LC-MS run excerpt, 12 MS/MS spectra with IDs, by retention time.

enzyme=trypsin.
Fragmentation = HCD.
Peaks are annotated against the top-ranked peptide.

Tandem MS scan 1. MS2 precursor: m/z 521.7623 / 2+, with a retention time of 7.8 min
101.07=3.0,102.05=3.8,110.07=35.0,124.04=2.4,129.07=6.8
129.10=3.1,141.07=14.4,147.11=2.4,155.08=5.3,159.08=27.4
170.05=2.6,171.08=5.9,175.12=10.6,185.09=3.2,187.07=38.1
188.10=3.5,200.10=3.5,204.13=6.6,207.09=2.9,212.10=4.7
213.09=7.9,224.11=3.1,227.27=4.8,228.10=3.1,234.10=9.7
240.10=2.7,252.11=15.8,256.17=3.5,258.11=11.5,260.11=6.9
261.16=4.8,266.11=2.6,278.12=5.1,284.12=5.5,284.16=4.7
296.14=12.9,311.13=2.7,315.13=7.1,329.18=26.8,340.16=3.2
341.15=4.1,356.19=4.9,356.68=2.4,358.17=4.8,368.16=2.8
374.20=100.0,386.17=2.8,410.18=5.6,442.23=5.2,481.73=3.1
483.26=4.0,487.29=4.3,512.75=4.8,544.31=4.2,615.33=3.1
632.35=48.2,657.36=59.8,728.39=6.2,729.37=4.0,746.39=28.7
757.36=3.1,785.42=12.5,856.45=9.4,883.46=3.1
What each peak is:
ion	m/z
y1 +R	175.12
y5	632.35
y6 +N	746.39
y7 +H	883.46
y7++	442.23
b2 +GT	159.08
b3 +H	296.14
b4 +N	410.18
y5-NH3	615.33
y6-NH3	729.37
b2-H2O	141.07
b3-H2O	278.12
precursor-NH3++	512.75
imm. H	110.07
Ranking:
  GTHNPNFVR at M+1 | 0.90

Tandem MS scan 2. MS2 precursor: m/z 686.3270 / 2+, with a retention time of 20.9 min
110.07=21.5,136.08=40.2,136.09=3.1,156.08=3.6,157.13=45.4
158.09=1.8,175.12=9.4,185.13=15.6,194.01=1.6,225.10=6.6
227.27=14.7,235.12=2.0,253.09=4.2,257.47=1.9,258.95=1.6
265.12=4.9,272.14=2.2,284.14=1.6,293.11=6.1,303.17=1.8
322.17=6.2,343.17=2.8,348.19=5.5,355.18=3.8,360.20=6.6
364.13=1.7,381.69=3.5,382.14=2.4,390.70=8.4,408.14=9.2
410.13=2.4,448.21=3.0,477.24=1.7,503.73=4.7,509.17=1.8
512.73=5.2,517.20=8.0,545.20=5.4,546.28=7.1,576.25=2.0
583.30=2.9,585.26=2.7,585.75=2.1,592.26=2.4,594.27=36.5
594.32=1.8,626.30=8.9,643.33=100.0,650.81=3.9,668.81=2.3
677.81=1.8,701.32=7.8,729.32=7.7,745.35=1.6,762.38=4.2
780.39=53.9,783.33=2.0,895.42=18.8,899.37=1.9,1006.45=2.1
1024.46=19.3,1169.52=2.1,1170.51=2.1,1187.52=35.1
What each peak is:
ion	m/z
y1 +R	175.12
y3 +AN	360.20
y4 +W	546.28
y5 +P	643.33
y5++	322.17
y6 +H	780.39
y6++	390.70
y7 +D	895.42
y7++	448.21
y8 +E	1024.46
y8++	512.73
y9 +Y	1187.52
y9++	594.27
y10++ +I	650.81
b2 +AI	185.13
b3 +Y	348.19
b4 +E	477.24
b5 +D	592.26
b6 +H	729.32
y1-NH3	158.09
y2-NH3	272.14
y3-NH3	343.17
y5-NH3	626.30
y8-H2O	1006.45
y8-H2O++	503.73
y9-H2O	1169.52
y9-NH3	1170.51
y9-H2O++	585.26
y9-NH3++	585.75
a2	157.13
a6	701.32
precursor-NH3++	677.81
int DH-CO	225.10
int HP	235.12
int DH	253.09
int YE-CO	265.12
int PW	284.14
int YE	293.11
int PWA	355.18
int EDH-H2O	364.13
int EDH	382.14
int YED	408.14
int YEDH	545.20
imm. H	110.07
imm. Y	136.08
Ranking:
  AIYEDHPWANR | 0.99

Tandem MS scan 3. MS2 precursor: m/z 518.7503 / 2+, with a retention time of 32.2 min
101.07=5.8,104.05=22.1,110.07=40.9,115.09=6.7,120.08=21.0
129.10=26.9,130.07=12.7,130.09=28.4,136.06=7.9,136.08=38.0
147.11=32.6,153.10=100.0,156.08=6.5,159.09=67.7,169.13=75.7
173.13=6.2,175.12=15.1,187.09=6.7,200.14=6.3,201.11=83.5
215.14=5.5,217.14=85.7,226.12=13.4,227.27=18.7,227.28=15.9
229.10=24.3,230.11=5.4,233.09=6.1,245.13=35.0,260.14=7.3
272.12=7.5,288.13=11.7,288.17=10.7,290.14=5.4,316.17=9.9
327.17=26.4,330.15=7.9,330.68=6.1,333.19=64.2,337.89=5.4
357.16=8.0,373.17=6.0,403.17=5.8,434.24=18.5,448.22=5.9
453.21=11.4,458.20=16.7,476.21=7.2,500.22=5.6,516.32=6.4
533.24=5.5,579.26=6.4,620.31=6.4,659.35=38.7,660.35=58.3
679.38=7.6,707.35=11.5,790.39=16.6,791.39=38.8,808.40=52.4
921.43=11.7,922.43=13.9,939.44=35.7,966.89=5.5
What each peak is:
ion	m/z
y1 +K	147.11
y2 +W	333.19
y5 +STW	707.35
y6 +T	808.40
y7 +M	939.44
b2 +PM	229.10
b3 +T	330.15
y1-H2O	129.10
y1-NH3	130.09
y2-NH3	316.17
y6-H2O	790.39
y7-H2O	921.43
b5-H2O	500.22
a2	201.11
int TST-H2O	272.12
int TST	290.14
int TSTW	476.21
imm. M	104.05
imm. W	159.09
Ranking:
  PMTSTWWK | 0.99

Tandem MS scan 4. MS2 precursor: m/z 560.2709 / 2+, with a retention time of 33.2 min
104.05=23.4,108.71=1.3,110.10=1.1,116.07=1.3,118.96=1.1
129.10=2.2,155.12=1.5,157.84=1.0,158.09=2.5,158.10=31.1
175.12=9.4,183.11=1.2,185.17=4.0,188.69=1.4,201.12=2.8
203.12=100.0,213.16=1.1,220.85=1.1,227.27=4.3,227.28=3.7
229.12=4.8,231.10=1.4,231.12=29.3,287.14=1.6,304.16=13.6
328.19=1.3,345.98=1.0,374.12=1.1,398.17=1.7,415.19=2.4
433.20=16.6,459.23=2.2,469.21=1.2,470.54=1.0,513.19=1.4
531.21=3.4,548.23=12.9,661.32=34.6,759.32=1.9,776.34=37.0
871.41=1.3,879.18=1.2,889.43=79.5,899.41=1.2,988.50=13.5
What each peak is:
ion	m/z
y1 +R	175.12
y2 +E	304.16
y3 +E	433.20
y4 +D	548.23
y5 +I	661.32
y6 +D	776.34
y7 +L	889.43
y8 +V	988.50
b2 +MV	231.12
b4 +LD	459.23
y1-NH3	158.09
y2-NH3	287.14
y3-H2O	415.19
y4-NH3	531.21
y6-NH3	759.32
y7-H2O	871.41
a2	203.12
int VL-CO	185.17
int LD-CO	201.12
int VL	213.16
int LD	229.12
int VLD	328.19
int DEE	374.12
imm. M	104.05
Ranking:
  MVLDIDEER | 0.99

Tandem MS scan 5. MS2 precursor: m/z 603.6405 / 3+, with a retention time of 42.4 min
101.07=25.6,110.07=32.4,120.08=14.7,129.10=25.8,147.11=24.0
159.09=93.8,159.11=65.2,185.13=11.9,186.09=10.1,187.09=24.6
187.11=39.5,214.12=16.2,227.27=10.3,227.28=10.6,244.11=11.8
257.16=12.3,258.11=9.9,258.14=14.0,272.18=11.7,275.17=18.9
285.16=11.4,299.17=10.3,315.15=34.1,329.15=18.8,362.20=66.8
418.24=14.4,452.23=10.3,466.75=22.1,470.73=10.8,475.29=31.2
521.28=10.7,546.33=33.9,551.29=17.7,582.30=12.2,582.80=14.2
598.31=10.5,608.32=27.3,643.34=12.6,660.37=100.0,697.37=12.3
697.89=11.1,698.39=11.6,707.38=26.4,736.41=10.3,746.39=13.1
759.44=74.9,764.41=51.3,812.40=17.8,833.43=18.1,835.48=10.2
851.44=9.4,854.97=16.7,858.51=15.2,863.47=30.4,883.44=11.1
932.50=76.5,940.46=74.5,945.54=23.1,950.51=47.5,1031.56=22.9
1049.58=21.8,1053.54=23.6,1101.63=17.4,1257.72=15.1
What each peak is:
ion	m/z
y5	598.31
y6 +V	697.37
y7 +D	812.40
y8 +A	883.44
y9 +G	940.46
y9++	470.73
y10 +I	1053.54
b3 +AGW	315.15
y11-H2O++	582.30
y11-NH3++	582.80
b8-H2O	851.44
a2	101.07
int QIG	299.17
int AEQ	329.15
imm. H	110.07
imm. W	159.09
Ranking:
  AGWIAEQIGADVNHATR | 0.90

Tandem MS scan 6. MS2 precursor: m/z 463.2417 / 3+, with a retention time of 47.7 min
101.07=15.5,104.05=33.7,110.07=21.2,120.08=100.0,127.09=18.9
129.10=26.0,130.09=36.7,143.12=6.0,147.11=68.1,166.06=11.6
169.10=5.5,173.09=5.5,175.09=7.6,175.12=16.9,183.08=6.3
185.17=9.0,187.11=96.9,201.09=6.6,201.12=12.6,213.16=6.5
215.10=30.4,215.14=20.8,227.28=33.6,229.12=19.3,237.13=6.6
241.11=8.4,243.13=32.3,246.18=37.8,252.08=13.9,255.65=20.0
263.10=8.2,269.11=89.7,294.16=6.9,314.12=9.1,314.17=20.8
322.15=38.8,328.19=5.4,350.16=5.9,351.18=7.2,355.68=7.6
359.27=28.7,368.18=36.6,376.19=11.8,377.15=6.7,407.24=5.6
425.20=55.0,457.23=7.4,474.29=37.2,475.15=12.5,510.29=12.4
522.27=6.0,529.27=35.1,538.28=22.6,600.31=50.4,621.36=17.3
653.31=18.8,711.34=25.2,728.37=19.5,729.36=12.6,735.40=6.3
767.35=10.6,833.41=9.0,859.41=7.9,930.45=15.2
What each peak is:
ion	m/z
y1 +K	147.11
y2 +V	246.18
y3 +L	359.27
y4 +D	474.29
y5 +F	621.36
y6 +N	735.40
b2 +MH	269.11
b3 +V	368.18
b4 +G	425.20
b5 +L	538.28
b6 +D	653.31
b7 +N	767.35
y1-H2O	129.10
y1-NH3	130.09
y7-NH3	833.41
b3-H2O	350.16
a2	241.11
a5	510.29
int LV-CO	185.17
int LD-CO	201.12
int LV	213.16
int LD	229.12
int HV	237.13
int FD	263.10
int HVG	294.16
int DLV	328.19
int FDL	376.19
int DNF	377.15
int HVGL	407.24
imm. M	104.05
imm. H	110.07
imm. F	120.08
Ranking:
  MHVGLDNFDLVK | 0.99

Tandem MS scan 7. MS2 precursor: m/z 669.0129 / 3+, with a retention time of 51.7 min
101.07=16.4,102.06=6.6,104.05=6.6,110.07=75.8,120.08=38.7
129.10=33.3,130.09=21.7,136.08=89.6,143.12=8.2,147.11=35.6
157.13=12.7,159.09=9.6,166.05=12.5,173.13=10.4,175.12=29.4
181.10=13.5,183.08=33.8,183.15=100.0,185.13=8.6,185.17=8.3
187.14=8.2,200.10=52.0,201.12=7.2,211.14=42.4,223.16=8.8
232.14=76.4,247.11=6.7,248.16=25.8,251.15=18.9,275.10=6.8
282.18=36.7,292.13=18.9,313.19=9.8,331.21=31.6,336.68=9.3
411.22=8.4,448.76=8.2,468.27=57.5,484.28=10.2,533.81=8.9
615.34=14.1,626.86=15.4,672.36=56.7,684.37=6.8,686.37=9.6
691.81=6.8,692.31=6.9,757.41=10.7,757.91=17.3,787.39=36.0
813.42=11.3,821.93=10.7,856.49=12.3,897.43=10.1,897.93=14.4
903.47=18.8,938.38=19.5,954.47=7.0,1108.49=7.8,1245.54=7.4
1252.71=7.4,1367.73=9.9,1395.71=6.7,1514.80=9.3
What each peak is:
ion	m/z
y1 +K	147.11
y2 +T	248.16
y3 +Y	411.22
y8++	468.27
y11 +FGL	1252.71
y11++	626.86
y12 +D	1367.73
y12++	684.37
y13 +F	1514.80
y13++	757.91
y14++ +Q	821.93
y15++ +Y	903.47
b2 +AQ	200.10
y1-H2O	129.10
y1-NH3	130.09
y14-NH3++	813.42
b2-NH3	183.08
imm. Q	101.07
imm. F	120.08
imm. Y	136.08
Ranking:
  AQYQFDFGLRPSIAYTK | 0.99

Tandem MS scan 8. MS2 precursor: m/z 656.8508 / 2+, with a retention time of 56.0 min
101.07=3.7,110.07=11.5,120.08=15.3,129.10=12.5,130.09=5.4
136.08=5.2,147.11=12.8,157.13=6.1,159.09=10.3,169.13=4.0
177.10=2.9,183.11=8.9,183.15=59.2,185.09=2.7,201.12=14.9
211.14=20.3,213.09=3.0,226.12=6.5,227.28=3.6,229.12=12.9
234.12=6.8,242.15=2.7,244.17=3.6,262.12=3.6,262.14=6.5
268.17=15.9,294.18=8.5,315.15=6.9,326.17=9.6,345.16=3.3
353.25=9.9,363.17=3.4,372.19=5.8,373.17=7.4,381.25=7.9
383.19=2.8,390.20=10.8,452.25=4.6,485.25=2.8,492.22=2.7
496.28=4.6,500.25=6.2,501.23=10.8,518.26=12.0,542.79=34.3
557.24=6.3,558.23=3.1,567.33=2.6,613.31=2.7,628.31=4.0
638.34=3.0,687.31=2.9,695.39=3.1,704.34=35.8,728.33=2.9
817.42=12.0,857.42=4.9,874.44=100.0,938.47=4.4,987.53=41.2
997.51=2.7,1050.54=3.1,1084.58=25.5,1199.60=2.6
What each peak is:
ion	m/z
y1 +K	147.11
y2 +D	262.14
y3 +Q	390.20
y4 +Q	518.26
y5 +W	704.34
y6 +L	817.42
y7 +G	874.44
y8 +L	987.53
y9 +P	1084.58
y9++	542.79
y10 +D	1199.60
b2 +LD	229.12
b3 +P	326.17
b5 +LG	496.28
y1-H2O	129.10
y1-NH3	130.09
y3-H2O	372.19
y3-NH3	373.17
y4-H2O	500.25
y4-NH3	501.23
y5-NH3	687.31
y7-NH3	857.42
a2	201.12
int PL-CO	183.15
int DP-CO	185.09
int PL	211.14
int DP	213.09
int PLG	268.17
int WQ	315.15
int PLGL	381.25
int DPLG	383.19
int GLWQ	485.25
int WQQD	558.23
int PLGLW	567.33
int PLGLWQ	695.39
imm. Q	101.07
imm. W	159.09
Ranking:
  LDPLGLWQQDK | 0.99

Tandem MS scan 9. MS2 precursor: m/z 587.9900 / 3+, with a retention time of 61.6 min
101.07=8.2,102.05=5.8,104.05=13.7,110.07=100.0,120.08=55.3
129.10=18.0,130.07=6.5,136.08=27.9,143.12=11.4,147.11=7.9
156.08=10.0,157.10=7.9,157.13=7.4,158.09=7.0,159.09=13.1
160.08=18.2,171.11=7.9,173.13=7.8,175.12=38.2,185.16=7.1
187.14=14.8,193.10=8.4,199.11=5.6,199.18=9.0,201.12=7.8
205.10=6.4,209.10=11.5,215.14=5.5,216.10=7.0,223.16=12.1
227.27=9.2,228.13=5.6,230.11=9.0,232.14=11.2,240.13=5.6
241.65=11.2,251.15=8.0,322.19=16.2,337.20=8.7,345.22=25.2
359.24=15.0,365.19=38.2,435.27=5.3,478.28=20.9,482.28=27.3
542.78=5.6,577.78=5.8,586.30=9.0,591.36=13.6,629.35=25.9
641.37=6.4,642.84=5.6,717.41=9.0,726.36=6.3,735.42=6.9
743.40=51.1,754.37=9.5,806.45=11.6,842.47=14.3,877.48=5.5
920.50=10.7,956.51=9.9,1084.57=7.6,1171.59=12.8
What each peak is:
ion	m/z
y1 +R	175.12
y3 +GL	345.22
y4 +H	482.28
y4++	241.65
y5 +F	629.35
y6 +N	743.40
y7 +V	842.47
y8 +N	956.51
y10 +GA	1084.57
y10++	542.78
y11 +S	1171.59
y11++	586.30
y12++ +L	642.84
b1 +[Carbamyl]-L	157.10
b2 +A	228.13
b3 +H	365.19
b4 +I	478.28
b5 +L	591.36
b7 +SG	735.42
b8 +A	806.45
b9 +N	920.50
y1-NH3	158.09
y6-NH3	726.36
y11-NH3++	577.78
b7-H2O	717.41
a1	129.10
a3	337.20
int GL-CO	143.12
int GL	171.11
int LS-CO	173.13
int LS	201.12
int AH	209.10
int SGA	216.10
int HI-CO	223.16
int HI	251.15
int AHI	322.19
int AHIL	435.27
imm. H	110.07
imm. F	120.08
Ranking:
  [Carbamyl]-LAHILSGANVNFHGLR | 0.90

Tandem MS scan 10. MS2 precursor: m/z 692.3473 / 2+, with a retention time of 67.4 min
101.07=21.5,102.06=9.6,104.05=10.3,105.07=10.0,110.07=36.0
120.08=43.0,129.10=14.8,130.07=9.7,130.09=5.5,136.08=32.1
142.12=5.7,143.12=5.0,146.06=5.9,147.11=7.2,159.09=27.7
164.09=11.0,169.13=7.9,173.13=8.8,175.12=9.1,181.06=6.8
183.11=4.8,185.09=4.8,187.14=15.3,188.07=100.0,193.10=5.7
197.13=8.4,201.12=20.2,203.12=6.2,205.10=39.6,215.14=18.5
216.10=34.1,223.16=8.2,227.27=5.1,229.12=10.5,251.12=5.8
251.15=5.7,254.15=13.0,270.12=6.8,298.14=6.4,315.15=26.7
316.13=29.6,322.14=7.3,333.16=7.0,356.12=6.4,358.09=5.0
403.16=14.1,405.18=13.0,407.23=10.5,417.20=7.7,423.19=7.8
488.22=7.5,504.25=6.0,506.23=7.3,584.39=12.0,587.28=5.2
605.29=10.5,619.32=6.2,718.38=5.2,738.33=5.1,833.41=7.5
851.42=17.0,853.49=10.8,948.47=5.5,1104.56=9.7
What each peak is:
ion	m/z
y1 +W	205.10
y2 +Q	333.16
b2 +IT	215.14
b8	851.42
y2-H2O	315.15
y2-NH3	316.13
y3-NH3	403.16
b2-H2O	197.13
b3-H2O	254.15
b6-H2O	619.32
b7-H2O	718.38
b8-H2O	833.41
a2	187.14
int TGY	322.14
int TTVD	417.20
int TGYT	423.19
imm. Q	101.07
imm. Y	136.08
imm. W	159.09
Ranking:
  ITGYTTVDISQW | 0.90

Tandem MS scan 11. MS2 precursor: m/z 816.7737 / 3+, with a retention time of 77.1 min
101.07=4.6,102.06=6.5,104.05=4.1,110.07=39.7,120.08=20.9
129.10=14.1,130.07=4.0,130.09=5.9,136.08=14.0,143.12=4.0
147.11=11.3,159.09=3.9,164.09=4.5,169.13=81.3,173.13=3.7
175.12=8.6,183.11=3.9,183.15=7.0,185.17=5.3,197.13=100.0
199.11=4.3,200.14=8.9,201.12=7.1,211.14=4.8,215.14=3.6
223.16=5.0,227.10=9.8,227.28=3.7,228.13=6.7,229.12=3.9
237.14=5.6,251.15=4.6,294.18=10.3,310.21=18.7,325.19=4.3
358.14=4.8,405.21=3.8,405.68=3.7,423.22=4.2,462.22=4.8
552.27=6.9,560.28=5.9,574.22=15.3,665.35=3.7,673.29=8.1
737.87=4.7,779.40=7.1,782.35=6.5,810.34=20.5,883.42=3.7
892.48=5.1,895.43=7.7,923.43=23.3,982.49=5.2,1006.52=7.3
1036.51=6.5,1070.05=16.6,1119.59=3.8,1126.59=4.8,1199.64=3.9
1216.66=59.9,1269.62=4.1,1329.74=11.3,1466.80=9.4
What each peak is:
ion	m/z
y1 +K	147.11
y2 +F	294.18
y3 +E	423.22
y4 +E	552.27
y5 +I	665.35
y6 +N	779.40
y7 +L	892.48
y8 +N	1006.52
y10 +PL	1216.66
y11 +L	1329.74
y12 +H	1466.80
y18++	1070.05
y19++ +L	1126.59
b2 +PV	197.13
b3 +L	310.21
b8	883.42
b9 +V	982.49
b10++ +H	560.28
y1-H2O	129.10
y1-NH3	130.09
y3-H2O	405.21
y10-NH3	1199.64
a2	169.13
int LP-CO	183.15
int PE-CO	199.11
int LN-CO	200.14
int LP	211.14
int HL-CO	223.16
int PE	227.10
int LN	228.13
int VH	237.14
int HL	251.15
int PLN	325.19
int PEM	358.14
int PEMTD	574.22
int PEMTDV	673.29
imm. E	102.06
imm. M	104.05
imm. H	110.07
imm. F	120.08
Ranking:
  PVLPEMTDVHLPLNLNIEEFK | 0.90

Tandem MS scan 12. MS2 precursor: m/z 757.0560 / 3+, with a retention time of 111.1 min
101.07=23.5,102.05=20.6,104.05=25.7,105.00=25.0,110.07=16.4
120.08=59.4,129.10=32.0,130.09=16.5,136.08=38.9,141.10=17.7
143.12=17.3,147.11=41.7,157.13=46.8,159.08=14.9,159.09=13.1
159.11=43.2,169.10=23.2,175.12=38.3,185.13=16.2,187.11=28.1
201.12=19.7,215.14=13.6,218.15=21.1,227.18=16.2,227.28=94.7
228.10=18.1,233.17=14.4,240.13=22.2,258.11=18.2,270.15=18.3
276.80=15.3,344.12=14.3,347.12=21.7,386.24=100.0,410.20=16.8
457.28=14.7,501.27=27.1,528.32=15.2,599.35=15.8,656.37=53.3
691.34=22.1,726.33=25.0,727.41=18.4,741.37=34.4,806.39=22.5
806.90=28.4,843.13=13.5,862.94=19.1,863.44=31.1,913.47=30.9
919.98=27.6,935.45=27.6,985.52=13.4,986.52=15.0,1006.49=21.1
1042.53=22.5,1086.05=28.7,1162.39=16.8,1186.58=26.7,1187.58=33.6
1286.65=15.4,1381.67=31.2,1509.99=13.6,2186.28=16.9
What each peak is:
ion	m/z
y1 +K	147.11
y2 +A	218.15
y4 +PA	386.24
y5 +A	457.28
y6 +A	528.32
y7 +A	599.35
y8 +G	656.37
y9 +A	727.41
y11 +GE[Cation:Na]	935.45
y12 +A	1006.49
y15 +FEV	1381.67
y15++	691.34
y17++ +MV	806.39
y18++ +I	862.94
b2 +VS	187.11
y1-H2O	129.10
y1-NH3	130.09
y2-NH3	201.12
b2-H2O	169.10
b3-H2O	270.15
a2	159.11
int AAP	240.13
imm. E	102.05
imm. M	104.05
imm. F	120.08
y17++ 13C	806.90
y18++ 13C	863.44
Ranking:
  VSTGSLIMVFEVAGEAGAAAPAAK plus a sodium ion in place of a proton (+21.982 Da), site not determined | 0.90